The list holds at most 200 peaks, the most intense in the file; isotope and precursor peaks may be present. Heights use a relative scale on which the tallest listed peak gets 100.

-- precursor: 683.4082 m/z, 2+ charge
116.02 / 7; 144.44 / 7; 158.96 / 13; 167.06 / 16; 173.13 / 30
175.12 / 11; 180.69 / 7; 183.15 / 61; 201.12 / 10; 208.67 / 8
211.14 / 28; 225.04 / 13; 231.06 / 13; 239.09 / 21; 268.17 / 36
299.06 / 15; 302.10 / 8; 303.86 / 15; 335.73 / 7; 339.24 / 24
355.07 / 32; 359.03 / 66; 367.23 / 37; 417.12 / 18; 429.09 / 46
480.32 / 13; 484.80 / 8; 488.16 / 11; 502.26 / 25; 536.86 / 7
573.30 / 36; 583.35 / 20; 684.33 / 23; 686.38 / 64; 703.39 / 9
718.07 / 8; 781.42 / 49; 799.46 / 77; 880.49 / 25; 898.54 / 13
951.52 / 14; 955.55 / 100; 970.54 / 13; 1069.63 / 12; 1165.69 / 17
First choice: TVPIGVILAPTER
Estimated confidence: 0.99
Competing matches: none
Mods: none; Elemental formula: C62H108N16O18; Mass error: -0.7 ppm; Backbone bonds with an ion: 8 of 12; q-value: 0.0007; Protein: Putative Surface associated S-layer protein (NCAV_0187, A0A2K5AP30); Location: 1120-1132; Precursor neutral mass: 1364.802 Da; Peptide ends: one end was not made by the enzyme
Labelled peaks:
- a2, 173.13
- y1, 175.12
- b2, 201.12
- PIG internal, 268.17
- VPIG internal, 367.23
- PIGVI internal, 480.32
- y4, 502.26
- y5, 573.30
- y11 2+, 583.35
- y6, 686.38
- y7, 799.46
- y8, 898.54
- y9, 955.55
- y11, 1165.69

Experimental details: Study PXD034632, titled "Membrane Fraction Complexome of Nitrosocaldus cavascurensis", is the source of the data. Sampled organism(s): Candidatus Nitrosocaldus cavascurensis. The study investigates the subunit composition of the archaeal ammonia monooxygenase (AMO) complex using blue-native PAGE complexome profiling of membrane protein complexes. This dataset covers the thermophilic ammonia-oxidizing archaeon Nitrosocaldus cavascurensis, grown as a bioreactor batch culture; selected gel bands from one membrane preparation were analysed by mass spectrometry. Sample conditions: material: cell membrane fraction; medium: freshwater medium with 1 mM ammonium chloride and 1 mM pyruvate; setting: bioreactor batch culture at 68 °C, pH 7.0; extract: n-dodecyl-beta-D-maltoside solubilized membrane proteins, blue-native PAGE gel bands. Proteins were subjected to digestion with trypsin. The data come from Q Exactive HF. These are deconvoluted peaks, so an ion of higher charge, the precursor included, can appear at its 1+ m/z.